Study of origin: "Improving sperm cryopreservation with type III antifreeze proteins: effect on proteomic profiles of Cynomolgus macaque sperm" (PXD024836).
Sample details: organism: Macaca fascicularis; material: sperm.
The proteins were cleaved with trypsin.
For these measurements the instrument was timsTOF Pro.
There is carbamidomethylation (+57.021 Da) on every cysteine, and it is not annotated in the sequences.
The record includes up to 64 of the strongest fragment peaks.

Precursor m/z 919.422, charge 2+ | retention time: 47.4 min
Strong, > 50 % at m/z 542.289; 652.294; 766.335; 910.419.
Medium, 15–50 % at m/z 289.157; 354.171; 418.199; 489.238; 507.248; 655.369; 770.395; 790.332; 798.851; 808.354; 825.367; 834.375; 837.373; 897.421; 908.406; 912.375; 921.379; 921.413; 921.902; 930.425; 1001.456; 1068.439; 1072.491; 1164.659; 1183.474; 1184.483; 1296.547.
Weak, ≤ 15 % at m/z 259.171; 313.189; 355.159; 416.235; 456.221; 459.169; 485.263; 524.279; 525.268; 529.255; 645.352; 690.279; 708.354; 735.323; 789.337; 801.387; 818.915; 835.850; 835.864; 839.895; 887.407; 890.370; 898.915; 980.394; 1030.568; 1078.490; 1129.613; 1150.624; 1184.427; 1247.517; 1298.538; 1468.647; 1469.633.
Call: GIAQTALDCAANYAENR [99%]
PTMs: only the fixed ones
Elemental formula: C75H120N24O28S
Bonds covered: 13 of 16
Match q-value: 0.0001
Observed mass: 1836.829 Da
Peak annotations:
y2: 289.157
y3: 418.199
y4: 489.238
b6-H2O: 524.279
b6-NH3: 525.268
b6: 542.289
y5: 652.294
b7: 655.369
y6: 766.335
b8: 770.395
y14-NH3²⁺: 790.332
y14²⁺: 798.851
y15-H2O²⁺: 825.367
y15²⁺: 834.375
y7: 837.373
y8: 908.406
prec-H2O²⁺: 910.419
b9: 930.425
b10: 1001.456
y9: 1068.439
b11: 1072.491
y10: 1183.474
y11: 1296.547
y13: 1468.647